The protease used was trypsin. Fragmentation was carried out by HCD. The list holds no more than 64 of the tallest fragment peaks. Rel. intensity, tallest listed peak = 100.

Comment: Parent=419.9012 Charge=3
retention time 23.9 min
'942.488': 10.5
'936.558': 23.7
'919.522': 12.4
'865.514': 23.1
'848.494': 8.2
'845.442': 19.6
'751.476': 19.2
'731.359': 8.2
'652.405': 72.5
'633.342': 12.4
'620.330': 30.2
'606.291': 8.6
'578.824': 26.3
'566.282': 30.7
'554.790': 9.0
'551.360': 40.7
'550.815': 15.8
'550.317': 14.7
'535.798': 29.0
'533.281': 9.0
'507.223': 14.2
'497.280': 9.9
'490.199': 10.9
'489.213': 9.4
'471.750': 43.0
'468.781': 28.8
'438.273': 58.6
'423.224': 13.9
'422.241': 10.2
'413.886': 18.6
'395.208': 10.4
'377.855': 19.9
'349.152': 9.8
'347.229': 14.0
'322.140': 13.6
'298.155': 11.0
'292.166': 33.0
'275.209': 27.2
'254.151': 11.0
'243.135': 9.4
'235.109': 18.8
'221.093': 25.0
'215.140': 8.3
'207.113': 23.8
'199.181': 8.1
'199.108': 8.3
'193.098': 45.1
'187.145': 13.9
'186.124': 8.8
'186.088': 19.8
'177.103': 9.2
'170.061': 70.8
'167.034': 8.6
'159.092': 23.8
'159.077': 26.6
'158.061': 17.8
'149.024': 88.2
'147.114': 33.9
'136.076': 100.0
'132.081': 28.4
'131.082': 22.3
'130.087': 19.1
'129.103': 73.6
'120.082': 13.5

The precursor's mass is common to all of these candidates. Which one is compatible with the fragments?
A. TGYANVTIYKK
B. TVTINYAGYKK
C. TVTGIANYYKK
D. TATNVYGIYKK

Best fit: A
Matched b and y ions stand at 15 for A, 4 for B, 4 for C and 5 for D.

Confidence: near certain, 99%
Ion assignments:
129.103 → y1-H2O
130.087 → y1-NH3
131.082 → a2
136.076 → imm Y
147.114 → y1
159.077 → b2
186.088 → int(AN)
187.145 → int(TI-CO)
193.098 → int(GY-CO)
207.113 → int(YA-CO)
215.140 → int(TI)
221.093 → int(GY)
235.109 → int(YA)
275.209 → y2
292.166 → int(YK)
322.140 → b3
349.152 → int(YAN)
438.273 → y3
468.781 → y8²⁺
489.213 → b5-H2O
490.199 → b5-NH3
507.223 → b5
550.317 → y9²⁺
550.815 → y9²⁺+i
551.360 → y4
578.824 → y10²⁺
606.291 → b6
652.405 → y5
751.476 → y6
848.494 → y7-NH3
865.514 → y7
919.522 → y8-NH3
936.558 → y8